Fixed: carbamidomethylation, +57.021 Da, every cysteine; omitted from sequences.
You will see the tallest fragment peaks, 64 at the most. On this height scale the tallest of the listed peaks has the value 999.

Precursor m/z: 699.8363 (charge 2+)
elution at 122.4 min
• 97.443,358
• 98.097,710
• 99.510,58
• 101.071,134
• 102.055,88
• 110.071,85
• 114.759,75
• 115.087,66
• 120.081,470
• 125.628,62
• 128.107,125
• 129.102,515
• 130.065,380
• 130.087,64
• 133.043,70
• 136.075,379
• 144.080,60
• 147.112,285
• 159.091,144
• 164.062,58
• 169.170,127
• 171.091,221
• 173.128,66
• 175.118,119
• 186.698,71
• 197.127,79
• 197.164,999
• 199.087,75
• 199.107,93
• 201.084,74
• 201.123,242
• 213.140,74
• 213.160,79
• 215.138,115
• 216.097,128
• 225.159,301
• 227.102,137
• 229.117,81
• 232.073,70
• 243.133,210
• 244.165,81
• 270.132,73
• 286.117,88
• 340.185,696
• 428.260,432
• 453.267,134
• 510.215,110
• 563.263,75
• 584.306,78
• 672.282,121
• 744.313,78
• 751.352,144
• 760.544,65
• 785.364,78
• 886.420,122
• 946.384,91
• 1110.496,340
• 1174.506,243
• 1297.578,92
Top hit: [Delta:H(2)C(2)]-VVDLMAYM[Oxidation]ASKE
How sure: outside chance, 35%
Lower-ranked matches: other - favoured, 65%
Precursor neutral mass: 1397.658 Da
Explained peaks:
98.097 → a1
102.055 → immonium E
136.075 → immonium Y
197.164 → a2
225.159 → b2
340.185 → b3
453.267 → b4
584.306 → b5
744.313 → y6
751.352 → y7-CH4SO
946.384 → y8
1174.506 → y10

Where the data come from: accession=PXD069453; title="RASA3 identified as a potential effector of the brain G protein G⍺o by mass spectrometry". Sample origin: Mus musculus. Sample details: material: whole brain lysate immunoprecipitate; treatment: anti-Gαo IP, GDP; dose: 100 µM nucleotide; extract: gel plug in-gel tryptic digest. Peptides were generated by digestion with trypsin. MS instrument: Q Exactive Plus | fragmentation: HCD.